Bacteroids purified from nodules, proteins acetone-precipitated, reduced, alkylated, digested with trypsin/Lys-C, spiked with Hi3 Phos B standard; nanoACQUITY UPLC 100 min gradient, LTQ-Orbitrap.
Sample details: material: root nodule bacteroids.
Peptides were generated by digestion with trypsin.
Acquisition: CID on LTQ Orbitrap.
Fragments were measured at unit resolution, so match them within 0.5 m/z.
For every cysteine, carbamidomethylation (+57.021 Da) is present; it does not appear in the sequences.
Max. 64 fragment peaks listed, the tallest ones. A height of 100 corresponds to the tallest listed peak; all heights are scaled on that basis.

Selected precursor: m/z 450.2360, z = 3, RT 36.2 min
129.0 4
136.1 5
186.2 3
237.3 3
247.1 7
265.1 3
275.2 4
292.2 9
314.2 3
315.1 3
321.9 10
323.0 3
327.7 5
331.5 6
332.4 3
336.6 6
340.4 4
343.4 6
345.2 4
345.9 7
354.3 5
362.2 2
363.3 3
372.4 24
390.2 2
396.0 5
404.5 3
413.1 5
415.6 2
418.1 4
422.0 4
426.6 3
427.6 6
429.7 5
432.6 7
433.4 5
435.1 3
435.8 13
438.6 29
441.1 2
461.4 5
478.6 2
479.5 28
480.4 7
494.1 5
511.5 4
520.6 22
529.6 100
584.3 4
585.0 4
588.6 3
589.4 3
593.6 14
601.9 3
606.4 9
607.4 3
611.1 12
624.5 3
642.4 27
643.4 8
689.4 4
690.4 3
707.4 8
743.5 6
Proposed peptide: YKANETYFKGK
Conf.: 99%
PTMs: none
Formula: C63H93N15O18
Calculated monoisotopic mass: 1347.6823 Da
Error: +2.9 ppm
Share of listed intensity explained: 53%
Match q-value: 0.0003
Order taken from the database: N4-E5, F8-K11
Labelled peaks:
* 479.5 = y4+
* 642.4 = y5+
* 321.9 = y5++
* 743.5 = y6+
* 372.4 = y6++
* 529.6 = y9++
* 593.6 = y10++
* 292.2 = b2+
* 363.3 = b3+
* 606.4 = b5+
* 707.4 = b6+
* 354.3 = b6++
* 435.8 = b7++
* 275.2 = b2-NH3+
* 480.4 = y4+ 13C
* 607.4 = b5+ 13C
* 643.4 = y5+ 13C